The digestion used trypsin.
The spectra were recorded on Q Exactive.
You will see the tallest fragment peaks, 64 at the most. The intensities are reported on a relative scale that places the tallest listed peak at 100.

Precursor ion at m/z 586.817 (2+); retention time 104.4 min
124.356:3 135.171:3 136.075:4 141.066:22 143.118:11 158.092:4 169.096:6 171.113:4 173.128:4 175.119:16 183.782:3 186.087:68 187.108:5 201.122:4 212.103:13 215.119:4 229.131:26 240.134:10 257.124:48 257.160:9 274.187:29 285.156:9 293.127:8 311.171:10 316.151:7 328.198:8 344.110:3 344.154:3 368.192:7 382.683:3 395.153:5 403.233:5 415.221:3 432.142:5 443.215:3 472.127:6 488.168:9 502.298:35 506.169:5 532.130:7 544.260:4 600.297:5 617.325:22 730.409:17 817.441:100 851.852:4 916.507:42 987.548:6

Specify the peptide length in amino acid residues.
Length: 12 residues.

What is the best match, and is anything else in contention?
1. GGAAVSLDVEVR (0.99)

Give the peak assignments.
  143.118 internal AV-28
  158.092 a3
  169.096 internal VS-18
  171.113 internal AV
  173.128 internal SL-28
  175.119 y1
  186.087 b3
  187.108 internal VS
  201.122 internal SL
  229.131 a4
  257.124 b4
  257.160 y2-17
  274.187 y2
  316.151 internal SLD
  403.233 y3
  415.221 internal VSLD
  443.215 internal DVEV
  502.298 y4
  600.297 y5-17
  617.325 y5
  730.409 y6
  817.441 y7
  916.507 y8
  987.548 y9

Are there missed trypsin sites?
No missed sites.

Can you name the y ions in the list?
y1, y2, y3, y4, y5, y6, y7, y8 and y9.